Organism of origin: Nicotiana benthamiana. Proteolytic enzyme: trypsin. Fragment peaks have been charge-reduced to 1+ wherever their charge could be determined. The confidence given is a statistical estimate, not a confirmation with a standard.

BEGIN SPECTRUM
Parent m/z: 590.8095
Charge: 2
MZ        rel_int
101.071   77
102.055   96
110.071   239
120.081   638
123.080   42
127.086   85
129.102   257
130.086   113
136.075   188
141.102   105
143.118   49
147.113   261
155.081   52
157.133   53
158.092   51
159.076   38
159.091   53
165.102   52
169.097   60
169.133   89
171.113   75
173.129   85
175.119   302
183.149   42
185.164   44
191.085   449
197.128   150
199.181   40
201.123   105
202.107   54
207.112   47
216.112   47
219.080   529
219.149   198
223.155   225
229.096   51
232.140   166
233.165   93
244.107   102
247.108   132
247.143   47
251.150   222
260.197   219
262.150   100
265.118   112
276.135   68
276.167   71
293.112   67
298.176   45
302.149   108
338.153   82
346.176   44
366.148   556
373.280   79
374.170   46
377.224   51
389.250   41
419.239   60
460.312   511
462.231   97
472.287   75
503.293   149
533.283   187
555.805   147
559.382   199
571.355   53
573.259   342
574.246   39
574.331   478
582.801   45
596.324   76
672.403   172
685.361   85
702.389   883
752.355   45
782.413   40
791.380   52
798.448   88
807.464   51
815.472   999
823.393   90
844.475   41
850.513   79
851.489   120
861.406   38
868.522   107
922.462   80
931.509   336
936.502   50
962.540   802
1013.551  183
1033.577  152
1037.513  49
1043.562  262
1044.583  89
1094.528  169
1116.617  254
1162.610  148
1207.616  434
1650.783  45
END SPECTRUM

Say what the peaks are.
175.119 [y1 +R], 276.167 [y2 +T], 389.250 [y3 +I], 503.293 [y4 +N], 574.331 [y5 +A], 702.389 [y6 +Q], 815.472 [y7 +L], 962.540 [y8 +F], 1033.577 [y9 +A], 219.080 [b2 +M[Oxidation]A], 366.148 [b3 +F], 158.092 [y1-NH3], 685.361 [y6-NH3], 798.448 [y7-NH3], 155.081 [b2-CH4SO], 302.149 [b3-CH4SO], 191.085 [a2], 338.153 [a3], 101.071 [Q immonium], 120.081 [F immonium]

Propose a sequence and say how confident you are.
  M[Oxidation]AFLQANITR | confident

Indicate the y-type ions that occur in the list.
y1, y2, y3, y4, y5, y6, y7, y8 and y9.

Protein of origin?
Protein TOC75-3, chloroplastic (LOC104228787, A0A1U7WM21, Nicotiana sylvestris), residues 619 to 628 (not unique: other genes encoding it, 2).